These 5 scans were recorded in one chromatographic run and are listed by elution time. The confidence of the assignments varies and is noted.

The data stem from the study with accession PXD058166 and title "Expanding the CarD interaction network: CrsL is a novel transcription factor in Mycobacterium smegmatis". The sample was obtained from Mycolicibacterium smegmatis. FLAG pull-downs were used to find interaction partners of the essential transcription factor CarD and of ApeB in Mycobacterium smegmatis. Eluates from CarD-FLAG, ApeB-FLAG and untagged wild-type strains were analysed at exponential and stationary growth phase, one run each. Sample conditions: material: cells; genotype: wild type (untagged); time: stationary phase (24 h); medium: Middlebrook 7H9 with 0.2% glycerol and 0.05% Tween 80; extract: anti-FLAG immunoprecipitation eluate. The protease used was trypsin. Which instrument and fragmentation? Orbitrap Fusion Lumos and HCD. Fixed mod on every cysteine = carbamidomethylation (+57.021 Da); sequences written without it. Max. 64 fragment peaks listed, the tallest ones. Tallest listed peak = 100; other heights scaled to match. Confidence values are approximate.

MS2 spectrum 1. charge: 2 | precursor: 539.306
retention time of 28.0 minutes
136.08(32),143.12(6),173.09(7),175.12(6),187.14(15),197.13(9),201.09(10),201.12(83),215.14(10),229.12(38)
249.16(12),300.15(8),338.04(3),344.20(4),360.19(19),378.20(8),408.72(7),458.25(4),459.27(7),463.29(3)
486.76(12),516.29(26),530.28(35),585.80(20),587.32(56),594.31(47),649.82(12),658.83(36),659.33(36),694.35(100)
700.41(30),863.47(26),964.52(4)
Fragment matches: y1 +R 175.12, y5 516.29, y6 +A 587.32, y7 +L 700.41, y8 +Y 863.47, y9 +T 964.52, b2 +LT 215.14, b3 +Y 378.20, b2-H2O 197.13, b3-H2O 360.19, a2 187.14, Y immonium 136.08
Proposed sequence: LTYLAGNAVR
Probability correct: 99%
Backbone bonds with an ion: 6 of 9

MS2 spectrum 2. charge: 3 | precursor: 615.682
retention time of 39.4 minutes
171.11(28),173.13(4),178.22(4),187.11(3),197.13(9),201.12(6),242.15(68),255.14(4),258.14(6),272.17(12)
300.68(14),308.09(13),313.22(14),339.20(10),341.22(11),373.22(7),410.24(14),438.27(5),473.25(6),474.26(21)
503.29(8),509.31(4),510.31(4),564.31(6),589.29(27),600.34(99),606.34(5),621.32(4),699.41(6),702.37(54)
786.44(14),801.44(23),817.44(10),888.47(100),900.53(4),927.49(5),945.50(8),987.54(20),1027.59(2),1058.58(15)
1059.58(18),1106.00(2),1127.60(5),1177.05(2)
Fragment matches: y5 503.29, y6 +P 600.34, y6++ 300.68, y7 +V 699.41, y8 +S 786.44, y10 +QL 1027.59, b2 +VT 201.12, b5 +EKY 621.32, b7 +PV 817.44, b8 +Q 945.50, b8++ 473.25, b9 +L 1058.58, b8-H2O 927.49, b10-H2O 1127.60, b10-H2O++ 564.31, a2 173.13, int. AIG 242.15, int. VQL 341.22, int. PVQL 438.27, b9 13C 1059.58
Proposed sequence: VTEKYPVQLSVPSAIGR at M+1
Probability correct: 99%
Backbone bonds with an ion: 8 of 16

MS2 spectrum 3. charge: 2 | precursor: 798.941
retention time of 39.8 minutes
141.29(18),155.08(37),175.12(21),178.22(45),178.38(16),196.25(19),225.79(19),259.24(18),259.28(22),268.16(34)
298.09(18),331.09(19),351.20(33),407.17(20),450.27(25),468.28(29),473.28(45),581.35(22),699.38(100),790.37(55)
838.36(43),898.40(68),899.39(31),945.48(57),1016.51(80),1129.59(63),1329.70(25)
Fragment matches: y1 +R 175.12, y8 945.48, y9 +A 1016.51, y10 +I 1129.59, y12 +TV 1329.70, b2 +PG 155.08, b3 +L 268.16, b5 +TV 468.28, b6 +I 581.35, b4-H2O 351.20, b5-H2O 450.27
Proposed sequence: PGLTVIAGGKYTTYR
Probability correct: 90%
Backbone bonds with an ion: 6 of 14

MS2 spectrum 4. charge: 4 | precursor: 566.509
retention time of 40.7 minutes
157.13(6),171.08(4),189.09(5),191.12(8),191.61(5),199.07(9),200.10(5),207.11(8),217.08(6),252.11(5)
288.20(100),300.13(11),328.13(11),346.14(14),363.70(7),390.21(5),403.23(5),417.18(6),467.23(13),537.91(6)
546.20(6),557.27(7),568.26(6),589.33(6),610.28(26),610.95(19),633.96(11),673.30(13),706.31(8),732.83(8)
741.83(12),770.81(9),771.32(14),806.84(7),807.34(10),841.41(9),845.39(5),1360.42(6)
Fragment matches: y2 +LR 288.20, y3 +D 403.23, y5 +SV 589.33, y6++ +H 363.70, y7 +D 841.41, y11++ 673.30, y12++ +H 741.83, y16+++ 610.28, y17+++ +A 633.96, b2 +ES 217.08, y12-H2O++ 732.83, b2-H2O 199.07, b3-H2O 346.14, b4-H2O 417.18, a2 189.09, int. AQ 200.10
Proposed sequence: ESFAGAAFHSAQW(diox)DHSVDLR
Probability correct: 85%
Other candidates: something else - 15%
Backbone bonds with an ion: 10 of 19

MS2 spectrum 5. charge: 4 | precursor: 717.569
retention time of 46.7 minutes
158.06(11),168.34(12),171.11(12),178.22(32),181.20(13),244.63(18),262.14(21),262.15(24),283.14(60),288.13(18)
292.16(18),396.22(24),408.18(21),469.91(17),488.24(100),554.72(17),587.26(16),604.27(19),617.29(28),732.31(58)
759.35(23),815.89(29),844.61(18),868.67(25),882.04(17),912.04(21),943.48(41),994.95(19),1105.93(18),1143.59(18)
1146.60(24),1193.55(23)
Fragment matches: y2 +SR 262.15, y4 +PE 488.24, y4++ 244.63, y5 +E 617.29, y6 +D 732.31, b2 +GI 171.11, b13++ 759.35, b14++ +L 815.89, b18++ 994.95, b4-H2O 396.22
Proposed sequence: GIKDTSDQHVW(diox)AFLGDGEM(ox)DEPESR
Probability correct: 35%
Other candidates: something else - 65%